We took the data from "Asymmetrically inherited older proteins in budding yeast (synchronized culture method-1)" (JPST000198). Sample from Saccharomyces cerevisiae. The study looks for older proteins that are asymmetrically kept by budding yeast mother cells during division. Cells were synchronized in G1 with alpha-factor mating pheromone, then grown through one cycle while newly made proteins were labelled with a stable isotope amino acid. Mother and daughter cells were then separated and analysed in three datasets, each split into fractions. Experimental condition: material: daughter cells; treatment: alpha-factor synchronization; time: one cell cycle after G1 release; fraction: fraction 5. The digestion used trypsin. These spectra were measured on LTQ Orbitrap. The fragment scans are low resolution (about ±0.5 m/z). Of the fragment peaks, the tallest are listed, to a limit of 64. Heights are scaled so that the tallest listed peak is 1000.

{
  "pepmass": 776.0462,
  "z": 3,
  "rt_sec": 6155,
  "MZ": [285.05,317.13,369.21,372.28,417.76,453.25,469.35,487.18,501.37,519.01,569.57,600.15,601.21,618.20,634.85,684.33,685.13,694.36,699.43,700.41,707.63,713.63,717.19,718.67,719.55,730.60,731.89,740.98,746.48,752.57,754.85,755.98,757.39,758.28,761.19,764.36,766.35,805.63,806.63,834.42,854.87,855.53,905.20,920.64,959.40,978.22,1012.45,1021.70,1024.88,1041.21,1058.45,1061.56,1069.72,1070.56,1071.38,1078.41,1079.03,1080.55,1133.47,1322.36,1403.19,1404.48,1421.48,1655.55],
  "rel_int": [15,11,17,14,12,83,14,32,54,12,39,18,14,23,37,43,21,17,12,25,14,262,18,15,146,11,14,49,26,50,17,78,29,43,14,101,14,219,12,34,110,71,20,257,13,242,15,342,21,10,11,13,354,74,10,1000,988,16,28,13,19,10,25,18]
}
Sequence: AVNSDMVEIVMTMAPHVPQEK 99%
Mass error: +0.0 ppm
Matched intensity: 64%
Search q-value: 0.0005
Protein: CUE domain-containing protein CUE4 (CUE4, Q04201)
Location: 73-93
Taxon: Saccharomyces cerevisiae
Measured neutral mass: 2325.117 Da
Order taken from the database: T12-M13, P15-V17, P18-K21
Peak annotations:
y19++	1078.41
y19-H2O++	1069.72
y18++	1021.70
y19-H2O+++	713.63
y16++	920.64
y17++	978.22
y14++	805.63
y19+++	719.55
y15++ or b16-H2O++	854.87
y8++	453.25
y4+	501.37
y20+++	752.57
y13++	740.98
y12++	684.33
y10++	569.57
y11++	634.85
y7+	834.42
b5+	487.18
b7-NH3+	700.41
b13+	1421.48
b6+	618.20